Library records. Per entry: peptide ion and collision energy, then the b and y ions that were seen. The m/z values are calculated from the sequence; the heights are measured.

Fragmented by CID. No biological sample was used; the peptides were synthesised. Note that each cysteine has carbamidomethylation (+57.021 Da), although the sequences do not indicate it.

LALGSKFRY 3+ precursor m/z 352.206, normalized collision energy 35
• 182.081 1 (y1)
• 185.128 12 (b2)
• 243.129 1 (y3^2)
• 285.684 1 (b6^2)
• 298.213 1 (b3)
• 307.176 1 (y4^2)
• 338.182 1 (y2)
• 350.692 1 (y5^2)
• 355.234 1 (b4)
• 359.218 1 (b7^2)
• 379.203 9 (y6^2)
• 435.745 100 (y7^2)
• 442.266 1 (b5)
• 471.264 64 (y8^2)
• 485.251 1 (y3)
• 570.361 1 (b6)
• 613.346 1 (y4)
• 700.378 1 (y5)
• 757.399 1 (y6)

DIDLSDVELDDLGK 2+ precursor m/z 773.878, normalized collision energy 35
• 229.118 5 (b2)
• 317.218 5 (y3)
• 344.145 32 (b3)
• 395.203 1 (y7^2)
• 432.245 13 (y4)
• 457.229 18 (b4)
• 502.251 1 (y9^2)
• 544.261 16 (b5)
• 547.272 30 (y5)
• 602.309 2 (y11^2)
• 659.288 23 (b6)
• 659.822 23 (y12^2)
• 660.356 46 (y6)
• 716.364 1 (y13^2)
• 758.357 36 (b7)
• 789.399 77 (y7)
• 887.399 23 (b8)
• 888.467 36 (y8)
• 1000.483 22 (b9)
• 1003.494 52 (y9)
• 1090.526 100 (y10)
• 1115.510 12 (b10)
• 1203.610 17 (y11)
• 1230.537 6 (b11)
• 1318.637 34 (y12)
• 1343.621 19 (b12)
• 1400.643 4 (b13)
• 1431.721 1 (y13)

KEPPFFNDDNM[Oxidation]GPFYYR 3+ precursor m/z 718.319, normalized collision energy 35
• 258.145 3 (b2)
• 300.163 1 (b5^2)
• 324.661 1 (y4^2)
• 338.182 16 (y2)
• 355.198 2 (b3)
• 373.187 7 (y5^2)
• 373.697 7 (b6^2)
• 401.698 4 (y6^2)
• 430.719 1 (b7^2)
• 452.250 2 (b4)
• 475.215 8 (y7^2)
• 488.232 2 (b8^2)
• 501.246 22 (y3)
• 532.237 8 (y8^2)
• 545.746 2 (b9^2)
• 589.750 5 (y9^2)
• 599.319 11 (b5)
• 602.767 6 (b10^2)
• 647.264 6 (y10^2)
• 648.314 8 (y4)
• 676.285 44 (b11^2)
• 704.285 25 (y11^2)
• 704.796 25 (b12^2)
• 745.367 26 (y5)
• 746.387 18 (b6)
• 753.322 3 (b13^2)
• 777.820 13 (y12^2)
• 802.388 60 (y6)
• 826.856 15 (b14^2)
• 851.354 3 (y13^2)
• 860.430 6 (b7)
• 899.880 21 (y14^2)
• 908.388 25 (b15^2)
• 948.406 100 (y15^2)
• 949.424 11 (y7)
• 975.457 5 (b8)
• 989.919 14 (b16^2)
• 1012.928 1 (y16^2)
• 1063.467 3 (y8)
• 1090.484 7 (b9)
• 1178.494 2 (y9)
• 1204.527 5 (b10)
• 1293.521 2 (y10)
• 1351.562 2 (b11)
• 1407.563 1 (y11)
• 1408.584 2 (b12)

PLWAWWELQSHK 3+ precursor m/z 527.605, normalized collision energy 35
• 211.144 12 (b2)
• 284.172 1 (y2)
• 306.677 6 (y5^2)
• 371.198 10 (y6^2)
• 371.204 10 (y3)
• 397.223 4 (b3)
• 464.238 10 (y7^2)
• 468.261 10 (b4)
• 499.262 15 (y4)
• 557.277 9 (y8^2)
• 592.796 19 (y9^2)
• 612.346 18 (y5)
• 654.340 11 (b5)
• 685.836 100 (y10^2)
• 717.851 4 (b11^2)
• 741.389 15 (y6)
• 742.378 41 (y11^2)
• 840.419 8 (b6)
• 927.468 4 (y7)
• 969.462 9 (b7)
• 1082.546 2 (b8)
• 1113.548 2 (y8)
• 1184.585 1 (y9)
• 1210.604 1 (b9)

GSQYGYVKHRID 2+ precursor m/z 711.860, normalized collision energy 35
• 247.129 9 (y2)
• 273.119 4 (b3)
• 384.230 5 (y6^2)
• 403.230 29 (y3)
• 436.183 2 (b4)
• 465.761 2 (y7^2)
• 493.204 13 (b5)
• 494.272 10 (y8^2)
• 540.289 94 (y4)
• 575.804 40 (y9^2)
• 588.799 38 (b10^2)
• 645.341 100 (b11^2)
• 668.384 53 (y5)
• 683.349 49 (y11^2)
• 755.336 18 (b7)
• 767.452 35 (y6)
• 883.431 2 (b8)
• 930.516 42 (y7)
• 987.537 51 (y8)
• 1020.490 1 (b9)
• 1150.600 12 (y9)
• 1176.591 1 (b10)

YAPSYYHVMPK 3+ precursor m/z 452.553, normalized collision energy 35
• 147.113 1 (y1)
• 188.107 1 (y3^2)
• 235.108 24 (b2)
• 244.166 1 (y2)
• 306.170 1 (y5^2)
• 332.160 1 (b3)
• 387.702 1 (y6^2)
• 419.193 1 (b4)
• 441.693 1 (b7^2)
• 469.234 1 (y7^2)
• 474.274 1 (y4)
• 491.227 1 (b8^2)
• 512.750 2 (y8^2)
• 556.747 1 (b9^2)
• 561.276 100 (y9^2)
• 582.256 1 (b5)
• 596.795 4 (y10^2)
• 605.273 1 (b10^2)
• 611.333 1 (y5)
• 774.397 1 (y6)
• 882.378 1 (b7)
• 937.460 1 (y7)
• 981.446 1 (b8)
• 1024.492 1 (y8)
• 1112.487 1 (b9)

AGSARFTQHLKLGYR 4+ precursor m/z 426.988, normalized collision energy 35
• 129.066 1 (b2)
• 175.119 1 (y1)
• 198.106 1 (y3^2)
• 216.098 1 (b3)
• 222.122 1 (b5^2)
• 250.494 1 (y6^3)
• 254.648 1 (y4^2)
• 287.135 1 (b4)
• 295.656 1 (b6^2)
• 296.180 1 (y7^3)
• 318.695 1 (y5^2)
• 319.495 1 (b9^3)
• 338.182 1 (y2)
• 338.866 1 (y8^3)
• 346.180 1 (b7^2)
• 357.189 1 (b10^3)
• 372.549 1 (y9^3)
• 375.237 2 (y6^2)
• 395.204 7 (y3)
• 410.209 1 (b8^2)
• 421.572 1 (y10^3)
• 437.582 1 (b12^3)
• 443.236 1 (b5)
• 443.767 5 (y7^2)
• 473.605 2 (y11^3)
• 478.738 1 (b9^2)
• 497.284 12 (y12^3)
• 508.288 5 (y4)
• 535.281 1 (b10^2)
• 545.302 100 (y14^3)
• 558.320 1 (y9^2)
• 590.305 1 (b6)
• 599.328 1 (b11^2)
• 631.854 1 (y10^2)
• 636.383 1 (y5)
• 684.381 1 (b13^2)
• 691.352 1 (b7)
• 709.904 1 (y11^2)
• 749.467 1 (y6)
• 765.912 1 (b14^2)
• 817.450 1 (y14^2)
• 819.411 1 (b8)
• 886.526 1 (y7)
• 956.470 1 (b9)
• 1069.554 1 (b10)

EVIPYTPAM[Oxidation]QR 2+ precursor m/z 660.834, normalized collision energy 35
• 229.118 6 (b2)
• 303.178 1 (y2)
• 309.655 1 (y5^2)
• 342.202 7 (b3)
• 360.179 1 (y6^2)
• 439.255 1 (b4)
• 450.213 1 (y3)
• 490.237 100 (y8^2)
• 521.250 1 (y4)
• 546.779 17 (y9^2)
• 596.313 1 (y10^2)
• 602.318 1 (b5)
• 618.303 14 (y5)
• 703.366 3 (b6)
• 719.350 8 (y6)
• 800.419 1 (b7)
• 871.456 1 (b8)
• 882.414 1 (y7)
• 979.467 44 (y8)
• 1018.491 1 (b9)
• 1092.551 1 (y9)
• 1146.550 1 (b10)
• 1191.619 1 (y10)

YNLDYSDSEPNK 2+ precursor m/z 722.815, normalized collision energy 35
• 261.156 12 (y2)
• 278.114 50 (b2)
• 345.159 1 (y6^2)
• 358.208 46 (y3)
• 391.198 17 (b3)
• 470.206 5 (y8^2)
• 487.251 9 (y4)
• 506.225 28 (b4)
• 574.283 24 (y5)
• 584.262 7 (y10^2)
• 641.283 11 (y11^2)
• 669.288 36 (b5)
• 689.310 24 (y6)
• 756.320 12 (b6)
• 776.342 82 (y7)
• 871.347 11 (b7)
• 939.405 67 (y8)
• 958.379 6 (b8)
• 1054.432 100 (y9)
• 1087.422 41 (b9)
• 1167.516 82 (y10)
• 1184.474 1 (b10)
• 1281.559 6 (y11)
• 1298.517 3 (b11)

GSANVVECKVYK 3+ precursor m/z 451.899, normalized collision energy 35
• 145.061 4 (b2)
• 147.113 1 (y1)
• 205.126 1 (y3^2)
• 216.098 1 (b3)
• 269.173 1 (y4^2)
• 310.176 1 (y2)
• 330.141 1 (b4)
• 349.189 4 (y5^2)
• 409.245 1 (y3)
• 413.710 6 (y6^2)
• 429.209 4 (b5)
• 463.244 24 (y7^2)
• 512.778 9 (y8^2)
• 522.761 1 (b10^2)
• 528.278 1 (b6)
• 537.340 1 (y4)
• 569.800 30 (y9^2)
• 605.318 100 (y10^2)
• 648.834 1 (y11^2)
• 657.320 1 (b7)
• 697.370 1 (y5)
• 817.351 1 (b8)
• 826.413 1 (y6)
• 925.481 1 (y7)
• 1044.514 1 (b10)

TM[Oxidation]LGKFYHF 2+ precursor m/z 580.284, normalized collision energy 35
• 166.086 1 (y1)
• 249.090 33 (b2)
• 303.145 19 (y2)
• 362.174 17 (b3)
• 371.190 1 (y5^2)
• 419.196 5 (b4)
• 429.215 1 (b7^2)
• 456.242 10 (y7^2)
• 466.208 33 (y3)
• 497.744 100 (b8^2)
• 529.760 13 (y8^2)
• 547.291 7 (b5)
• 613.277 16 (y4)
• 694.359 4 (b6)
• 741.372 6 (y5)
• 798.393 38 (y6)
• 857.423 19 (b7)
• 911.477 54 (y7)
• 994.482 4 (b8)

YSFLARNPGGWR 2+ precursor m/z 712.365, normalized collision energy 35
• 251.103 19 (b2)
• 361.198 4 (y2)
• 398.171 17 (b3)
• 418.220 7 (y3)
• 457.241 7 (y8^2)
• 475.241 11 (y4)
• 475.248 11 (b8^2)
• 511.255 8 (b4)
• 513.783 10 (y9^2)
• 532.270 8 (b10^2)
• 572.294 100 (y5)
• 582.292 16 (b5)
• 587.317 51 (y10^2)
• 625.309 12 (b11^2)
• 630.833 19 (y11^2)
• 686.337 83 (y6)
• 738.393 33 (b6)
• 842.438 5 (y7)
• 852.436 58 (b7)
• 913.475 1 (y8)
• 949.489 7 (b8)
• 1006.510 12 (b9)
• 1026.559 2 (y9)
• 1063.532 18 (b10)
• 1173.628 12 (y10)
• 1249.611 37 (b11)
• 1260.660 3 (y11)